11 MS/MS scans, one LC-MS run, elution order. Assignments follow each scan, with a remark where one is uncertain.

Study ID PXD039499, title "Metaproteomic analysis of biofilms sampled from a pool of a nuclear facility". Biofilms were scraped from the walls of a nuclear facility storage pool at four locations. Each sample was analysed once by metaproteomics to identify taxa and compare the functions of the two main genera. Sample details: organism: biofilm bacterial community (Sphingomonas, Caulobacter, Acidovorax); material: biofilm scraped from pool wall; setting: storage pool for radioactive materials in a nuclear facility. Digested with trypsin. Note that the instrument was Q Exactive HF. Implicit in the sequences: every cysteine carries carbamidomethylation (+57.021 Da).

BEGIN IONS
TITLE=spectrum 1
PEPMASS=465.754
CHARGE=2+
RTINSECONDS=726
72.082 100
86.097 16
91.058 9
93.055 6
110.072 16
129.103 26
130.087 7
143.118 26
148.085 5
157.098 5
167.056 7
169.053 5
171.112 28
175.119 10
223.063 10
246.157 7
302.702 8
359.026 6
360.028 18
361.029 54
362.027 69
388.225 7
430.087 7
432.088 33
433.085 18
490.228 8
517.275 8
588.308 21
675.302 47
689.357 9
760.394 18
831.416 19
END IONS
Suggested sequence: VAATAENVR
Match confidence: 99%
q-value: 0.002 | Neutral mass: 929.493 Da
Fragment ions: y1 (175.12), y3 (388.23), y4 (517.28), y5 (588.31), y6 (689.36), y7 (760.39), y8 (831.42), b2 (171.11), a2 (143.12), imm V (72.08)

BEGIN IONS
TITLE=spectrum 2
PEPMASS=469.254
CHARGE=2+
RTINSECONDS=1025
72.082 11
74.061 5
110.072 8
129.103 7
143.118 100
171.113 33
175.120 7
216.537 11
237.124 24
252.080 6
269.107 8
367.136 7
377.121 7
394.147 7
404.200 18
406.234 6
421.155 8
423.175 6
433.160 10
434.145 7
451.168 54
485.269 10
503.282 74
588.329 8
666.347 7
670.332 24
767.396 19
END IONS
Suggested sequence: AVTYPSATK
Match confidence: 90%
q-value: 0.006 | Neutral mass: 936.493 Da
Fragment ions: y4 (406.23), y5 (503.28), y6 (666.35), y7 (767.40), b2 (171.11), y1-H2O (129.10), y5-H2O (485.27), a2 (143.12), imm V (72.08), imm T (74.06)

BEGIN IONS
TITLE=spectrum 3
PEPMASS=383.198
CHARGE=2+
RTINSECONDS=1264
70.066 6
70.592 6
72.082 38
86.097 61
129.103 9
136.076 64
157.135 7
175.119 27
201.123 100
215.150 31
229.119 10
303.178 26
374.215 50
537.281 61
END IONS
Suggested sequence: DLYAGAR
Match confidence: 80%
Neutral mass: 764.381 Da
Fragment ions: y1 (175.12), y3 (303.18), y4 (374.22), y5 (537.28), b2 (229.12), a2 (201.12), imm L/I (86.10), imm Y (136.08)

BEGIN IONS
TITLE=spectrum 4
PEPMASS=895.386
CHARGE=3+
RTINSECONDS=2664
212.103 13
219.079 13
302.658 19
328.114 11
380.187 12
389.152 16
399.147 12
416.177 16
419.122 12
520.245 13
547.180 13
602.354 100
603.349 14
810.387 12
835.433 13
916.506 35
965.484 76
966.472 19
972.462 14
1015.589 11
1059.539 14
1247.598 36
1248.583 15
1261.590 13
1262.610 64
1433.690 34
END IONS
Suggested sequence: no confident match
Neutral mass: 2683.136 Da

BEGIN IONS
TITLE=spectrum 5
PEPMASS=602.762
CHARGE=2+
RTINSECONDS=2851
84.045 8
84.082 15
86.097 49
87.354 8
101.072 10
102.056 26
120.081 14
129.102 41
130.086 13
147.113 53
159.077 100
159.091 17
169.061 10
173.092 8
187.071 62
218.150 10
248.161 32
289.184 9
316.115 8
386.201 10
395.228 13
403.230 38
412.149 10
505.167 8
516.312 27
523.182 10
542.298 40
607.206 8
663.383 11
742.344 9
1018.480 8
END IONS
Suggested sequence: no peptide assigned
Neutral mass: 1203.509 Da

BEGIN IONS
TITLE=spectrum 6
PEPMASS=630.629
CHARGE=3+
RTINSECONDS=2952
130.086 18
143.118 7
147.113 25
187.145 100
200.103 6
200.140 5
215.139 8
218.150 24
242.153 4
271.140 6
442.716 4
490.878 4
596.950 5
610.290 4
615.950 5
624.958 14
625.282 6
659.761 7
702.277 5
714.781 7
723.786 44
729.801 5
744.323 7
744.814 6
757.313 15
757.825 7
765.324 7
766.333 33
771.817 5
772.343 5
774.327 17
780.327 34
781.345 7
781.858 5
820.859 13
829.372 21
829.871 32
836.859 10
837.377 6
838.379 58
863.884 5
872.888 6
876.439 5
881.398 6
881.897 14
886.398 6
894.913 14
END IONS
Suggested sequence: none found
Neutral mass: 1888.865 Da

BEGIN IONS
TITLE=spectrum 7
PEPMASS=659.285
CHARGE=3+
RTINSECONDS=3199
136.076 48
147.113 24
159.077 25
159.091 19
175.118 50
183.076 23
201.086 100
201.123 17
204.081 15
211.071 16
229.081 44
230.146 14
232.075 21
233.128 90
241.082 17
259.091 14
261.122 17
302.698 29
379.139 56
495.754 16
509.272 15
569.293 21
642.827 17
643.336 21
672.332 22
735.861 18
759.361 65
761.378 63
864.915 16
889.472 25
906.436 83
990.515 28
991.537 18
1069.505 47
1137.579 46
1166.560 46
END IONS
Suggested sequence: CAFSSQEPYFSYSGAFK
Match confidence: 90%
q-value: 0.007 | Neutral mass: 1974.833 Da
Fragment ions: y1 (147.11), y5 (509.27), y6 (672.33), y7 (759.36), y8 (906.44), y9 (1069.51), y10 (1166.56), b2 (232.08), b3 (379.14), a2 (204.08), imm Y (136.08)

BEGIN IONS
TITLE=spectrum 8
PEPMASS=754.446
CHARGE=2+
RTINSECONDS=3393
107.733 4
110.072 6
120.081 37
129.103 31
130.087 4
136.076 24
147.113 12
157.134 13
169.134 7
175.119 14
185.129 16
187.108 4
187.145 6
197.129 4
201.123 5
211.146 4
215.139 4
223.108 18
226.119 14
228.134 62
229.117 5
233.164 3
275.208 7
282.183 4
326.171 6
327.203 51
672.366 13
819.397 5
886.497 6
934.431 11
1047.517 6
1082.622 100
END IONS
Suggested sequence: LNVVPVTIPSLAER
Match confidence: 85%
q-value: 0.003 | Neutral mass: 1506.877 Da
Fragment ions: y1 (175.12), y6 (672.37), y8 (886.50), y10 (1082.62), b2 (228.13), b3 (327.20), internal LA-CO (157.13), internal VP-CO (169.13), internal LA (185.13), internal TI-CO (187.15), internal VP (197.13), internal VT (201.12), internal IP (211.15), internal TI (215.14)

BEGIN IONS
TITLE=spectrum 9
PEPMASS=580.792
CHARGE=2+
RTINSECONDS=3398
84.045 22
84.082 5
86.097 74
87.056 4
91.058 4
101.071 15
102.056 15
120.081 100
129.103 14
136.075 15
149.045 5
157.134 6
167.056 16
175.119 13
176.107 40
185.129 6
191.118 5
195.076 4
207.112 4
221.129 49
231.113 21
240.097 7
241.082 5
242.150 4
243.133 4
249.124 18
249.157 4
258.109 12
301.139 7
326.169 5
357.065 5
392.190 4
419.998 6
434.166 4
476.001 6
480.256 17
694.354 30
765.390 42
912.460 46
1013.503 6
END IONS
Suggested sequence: FTFADVASFR
Match confidence: 95%
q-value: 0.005 | Neutral mass: 1159.569 Da
Fragment ions: y1 (175.12), y4 (480.26), y6 (694.35), y7 (765.39), y8 (912.46), y9 (1013.50), b2 (249.12), y3-NH3 (392.19), b2-H2O (231.11), a2 (221.13), imm F (120.08)

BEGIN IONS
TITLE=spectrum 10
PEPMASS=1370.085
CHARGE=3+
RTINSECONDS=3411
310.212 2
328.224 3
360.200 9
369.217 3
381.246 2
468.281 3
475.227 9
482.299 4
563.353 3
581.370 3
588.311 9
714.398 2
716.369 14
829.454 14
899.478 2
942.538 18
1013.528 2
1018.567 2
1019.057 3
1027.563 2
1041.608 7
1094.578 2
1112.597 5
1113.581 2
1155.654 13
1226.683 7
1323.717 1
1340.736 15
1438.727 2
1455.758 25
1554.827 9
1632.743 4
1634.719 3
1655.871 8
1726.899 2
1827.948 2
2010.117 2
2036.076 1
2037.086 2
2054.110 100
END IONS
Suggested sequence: unassigned
Neutral mass: 4107.233 Da

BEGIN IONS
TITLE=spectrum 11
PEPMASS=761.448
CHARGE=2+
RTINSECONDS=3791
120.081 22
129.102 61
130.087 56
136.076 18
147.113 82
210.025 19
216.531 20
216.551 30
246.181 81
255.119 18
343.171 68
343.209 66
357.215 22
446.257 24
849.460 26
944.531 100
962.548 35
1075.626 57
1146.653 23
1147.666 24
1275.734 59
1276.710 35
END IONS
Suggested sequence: no confident match
Neutral mass: 1520.881 Da